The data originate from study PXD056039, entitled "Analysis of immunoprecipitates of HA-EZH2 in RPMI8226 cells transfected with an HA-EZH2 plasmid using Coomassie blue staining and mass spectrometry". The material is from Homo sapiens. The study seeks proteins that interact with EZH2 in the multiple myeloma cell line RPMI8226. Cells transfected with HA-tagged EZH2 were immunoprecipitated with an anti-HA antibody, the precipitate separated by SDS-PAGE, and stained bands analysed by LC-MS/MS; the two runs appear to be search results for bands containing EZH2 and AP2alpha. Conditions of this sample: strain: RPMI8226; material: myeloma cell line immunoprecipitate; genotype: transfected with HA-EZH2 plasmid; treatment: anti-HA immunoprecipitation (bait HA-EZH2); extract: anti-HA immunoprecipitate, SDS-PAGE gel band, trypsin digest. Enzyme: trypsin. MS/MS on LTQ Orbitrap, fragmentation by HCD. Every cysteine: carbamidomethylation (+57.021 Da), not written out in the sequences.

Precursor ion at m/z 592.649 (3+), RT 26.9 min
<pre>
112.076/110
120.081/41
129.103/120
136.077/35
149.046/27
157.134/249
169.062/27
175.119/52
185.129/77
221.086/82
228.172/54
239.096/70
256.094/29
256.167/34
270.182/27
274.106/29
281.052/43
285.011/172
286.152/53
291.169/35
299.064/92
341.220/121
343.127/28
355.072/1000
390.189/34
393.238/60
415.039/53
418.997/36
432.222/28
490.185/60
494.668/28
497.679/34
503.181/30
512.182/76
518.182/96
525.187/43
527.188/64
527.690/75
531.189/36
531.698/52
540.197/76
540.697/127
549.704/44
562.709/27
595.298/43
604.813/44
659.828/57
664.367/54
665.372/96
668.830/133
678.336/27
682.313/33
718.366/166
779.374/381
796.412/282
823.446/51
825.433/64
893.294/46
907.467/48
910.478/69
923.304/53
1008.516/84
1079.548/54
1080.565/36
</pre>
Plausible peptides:
* AIK(fo)VEQATKPSFESGR	high
Modified residues: formylation on K3
Calculated monoisotopic mass: 1774.9214 Da
Matched intensity: 35%
Backbone bonds with an ion: 9 of 15
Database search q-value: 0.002
From protein: RNA-binding motif protein, X chromosome (RBMX, P38159)
Protein positions: 78-93
Peak annotations: y7 (779.374) | y14²⁺ (796.412) | a2 (157.134) | y13²⁺ (718.366) | y12²⁺ (668.830) | b3 (341.220) | y9 (1008.516) | b2 (185.129) | y12-H2O²⁺ (659.828) | y10 (1079.548) | y1 (175.119) | y8 (907.467) | y11-H2O²⁺ (595.298) | imm(F) (120.081) | y7²⁺ (390.189) | y6 (682.313) | int(ESG-H2O) (256.094) | int(ESG) (274.106)